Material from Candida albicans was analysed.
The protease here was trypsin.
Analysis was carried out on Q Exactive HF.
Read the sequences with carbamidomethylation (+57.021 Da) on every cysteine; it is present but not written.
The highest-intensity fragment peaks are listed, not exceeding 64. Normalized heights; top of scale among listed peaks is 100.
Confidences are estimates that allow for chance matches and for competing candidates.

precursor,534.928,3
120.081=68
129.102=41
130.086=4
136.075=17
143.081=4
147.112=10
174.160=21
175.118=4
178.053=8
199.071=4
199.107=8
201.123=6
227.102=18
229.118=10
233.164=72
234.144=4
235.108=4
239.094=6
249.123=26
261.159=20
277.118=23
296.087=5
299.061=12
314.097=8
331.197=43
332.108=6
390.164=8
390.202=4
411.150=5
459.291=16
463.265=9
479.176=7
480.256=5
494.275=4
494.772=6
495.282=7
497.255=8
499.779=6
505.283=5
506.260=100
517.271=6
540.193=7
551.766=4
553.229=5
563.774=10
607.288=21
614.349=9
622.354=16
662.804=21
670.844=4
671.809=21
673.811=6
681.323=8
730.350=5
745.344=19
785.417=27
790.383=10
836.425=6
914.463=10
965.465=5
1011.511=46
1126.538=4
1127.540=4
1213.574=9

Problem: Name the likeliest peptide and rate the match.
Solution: LFESDPEYYKPSK
Estimated probability: 0.99

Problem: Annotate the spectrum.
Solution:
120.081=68 immonium F
129.102=41 y1-H2O
130.086=4 y1-NH3
136.075=17 immonium Y
143.081=4 ?
147.112=10 y1
174.160=21 ?
175.118=4 ?
178.053=8 ?
199.071=4 ?
199.107=8 internal PE-CO
201.123=6 ?
227.102=18 internal PE
229.118=10 ?
233.164=72 a2
234.144=4 y2
235.108=4 ?
239.094=6 ?
249.123=26 internal FE-CO
261.159=20 b2
277.118=23 internal FE
296.087=5 ?
299.061=12 ?
314.097=8 internal ESD-H2O
331.197=43 y3
332.108=6 internal ESD
390.164=8 internal PEY
390.202=4 b3
411.150=5 ?
459.291=16 y4
463.265=9 ?
479.176=7 internal FESD
480.256=5 ?
494.275=4 ?
494.772=6 ?
495.282=7 ?
497.255=8 y8-H2O²⁺
499.779=6 ?
505.283=5 ?
506.260=100 y8²⁺
517.271=6 ?
540.193=7 ?
551.766=4 ?
553.229=5 internal PEYY
563.774=10 y9²⁺
607.288=21 y10²⁺
614.349=9 ?
622.354=16 y5
662.804=21 y11-H2O²⁺
670.844=4 ?
671.809=21 y11²⁺
673.811=6 ?
681.323=8 internal PEYYK
730.350=5 ?
745.344=19 y12²⁺
785.417=27 y6
790.383=10 ?
836.425=6 ?
914.463=10 y7
965.465=5 ?
1011.511=46 y8
1126.538=4 y9
1127.540=4 y9+i
1213.574=9 y10

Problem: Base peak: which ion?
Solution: The signal at m/z 506.260 corresponds to y8²⁺, namely the last 8 residues (PEYYKPSK), charge 2+.

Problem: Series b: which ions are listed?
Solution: b2 and b3.

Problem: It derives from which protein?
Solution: Pleiotropic ABC efflux transporter of multiple drugs CDR1 (CDR1, Q5ANA3), residues 108 to 120.

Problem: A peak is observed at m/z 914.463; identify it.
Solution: The m/z 914.463 peak is y7, meaning the last 7 residues (EYYKPSK), charge 1+.